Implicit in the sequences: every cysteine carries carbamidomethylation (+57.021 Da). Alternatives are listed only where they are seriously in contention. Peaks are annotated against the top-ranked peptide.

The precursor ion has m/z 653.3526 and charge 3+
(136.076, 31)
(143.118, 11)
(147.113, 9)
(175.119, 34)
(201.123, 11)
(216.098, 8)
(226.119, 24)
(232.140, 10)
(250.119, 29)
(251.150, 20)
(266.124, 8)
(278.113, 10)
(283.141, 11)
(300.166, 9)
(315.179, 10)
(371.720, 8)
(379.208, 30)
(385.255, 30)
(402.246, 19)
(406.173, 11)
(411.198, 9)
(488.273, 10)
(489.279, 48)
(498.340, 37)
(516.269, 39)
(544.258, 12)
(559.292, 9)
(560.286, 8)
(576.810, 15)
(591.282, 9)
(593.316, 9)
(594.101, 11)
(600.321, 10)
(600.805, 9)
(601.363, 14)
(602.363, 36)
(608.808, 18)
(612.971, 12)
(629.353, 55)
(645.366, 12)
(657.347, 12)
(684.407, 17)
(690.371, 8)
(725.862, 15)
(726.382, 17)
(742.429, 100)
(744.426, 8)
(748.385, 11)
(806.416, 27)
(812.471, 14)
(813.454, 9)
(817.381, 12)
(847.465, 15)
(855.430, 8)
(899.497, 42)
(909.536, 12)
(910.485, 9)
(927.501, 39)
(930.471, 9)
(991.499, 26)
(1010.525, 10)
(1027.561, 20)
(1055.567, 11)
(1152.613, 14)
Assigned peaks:
  175.12 y1 +R
  232.14 y2 +G
  402.25 y4 +GI
  489.28 y5 +S
  602.36 y6 +L
  806.42 y8 +GM(+15.99)
  991.50 y10 +GQ
  560.29 y11^2+ +Q
  608.81 y12^2+ +P
  251.15 b2 +IH
  379.21 b3 +Q
  516.27 b4 +H
  629.35 b5 +I
  315.18 b5^2+
  742.43 b6 +L
  371.72 b6^2+
  1152.61 b10
  576.81 b10^2+
  927.50 y10-64
  726.38 b13-18^2+
  488.27 a4
  201.12 int LS
  226.12 int PQ
  266.12 int HQ
  283.14 int PQG
  411.20 int PQGQ
ID: IHQHILPQGQGM(+15.99)LSGIGR
Confidence: 99%
Modified residues: oxidation on M12
Precursor error: +2.2 ppm
Matched intensity: 55%
Bond coverage: 13 of 17
From protein: Nuclear pore complex protein Nup133 (NUP133, Q8WUM0)
Residues: 240-257
Protein's organism: Homo sapiens
Order taken from the database: I1-H2, G9-Q10, G11-M12, G15-I16

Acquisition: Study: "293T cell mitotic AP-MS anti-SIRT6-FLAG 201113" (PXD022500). Sample from Homo sapiens. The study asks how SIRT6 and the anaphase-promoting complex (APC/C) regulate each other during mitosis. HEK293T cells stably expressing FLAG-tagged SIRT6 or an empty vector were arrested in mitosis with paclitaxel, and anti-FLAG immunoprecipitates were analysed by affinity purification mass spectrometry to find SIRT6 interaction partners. Paclitaxel-arrested 293T cells lysed, anti-FLAG immunoprecipitation, SDS-PAGE, in-gel tryptic digestion; nano-LC C18 120 min gradient, Q Exactive HF-X DDA, ion trap CID MS/MS; Sequest HT/Proteome Discoverer and SAINT scoring. Experimental condition: strain: HEK293T; material: cells; treatment: paclitaxel (mitotic arrest); time: mitosis; medium: DMEM with 10% fetal bovine serum; extract: anti-FLAG immunoprecipitation, in-gel digest. Cleavage enzyme: trypsin. Frag. method: HCD.